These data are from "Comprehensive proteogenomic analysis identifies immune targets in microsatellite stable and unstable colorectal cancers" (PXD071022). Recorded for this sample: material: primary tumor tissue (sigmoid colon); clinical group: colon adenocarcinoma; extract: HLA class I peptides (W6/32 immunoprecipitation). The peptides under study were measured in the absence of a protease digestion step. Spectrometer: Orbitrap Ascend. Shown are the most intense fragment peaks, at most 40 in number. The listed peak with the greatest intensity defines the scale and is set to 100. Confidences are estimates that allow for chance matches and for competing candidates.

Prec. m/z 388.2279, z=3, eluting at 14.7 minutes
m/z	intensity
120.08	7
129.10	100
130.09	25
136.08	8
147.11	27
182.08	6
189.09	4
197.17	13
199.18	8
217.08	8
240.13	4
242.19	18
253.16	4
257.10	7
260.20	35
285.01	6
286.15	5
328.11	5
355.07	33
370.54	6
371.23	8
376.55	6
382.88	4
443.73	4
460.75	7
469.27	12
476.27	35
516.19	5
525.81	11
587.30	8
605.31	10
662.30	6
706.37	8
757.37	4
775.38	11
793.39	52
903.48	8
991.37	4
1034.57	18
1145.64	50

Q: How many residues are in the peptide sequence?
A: Residue count: 10.

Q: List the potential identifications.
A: KLKSTESELK - 99%

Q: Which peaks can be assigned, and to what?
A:
129.10  y1-H2O
793.39  y7
260.20  y2
476.27  y4
147.11  y1
130.09  y1-NH3
242.19  b2
1034.57  y9
775.38  y7-H2O
605.31  y5
903.48  b8
706.37  y6
371.23  y3-H2O
587.30  y5-H2O
217.08  ES internal
443.73  b8-NH3^2+
189.09  ST internal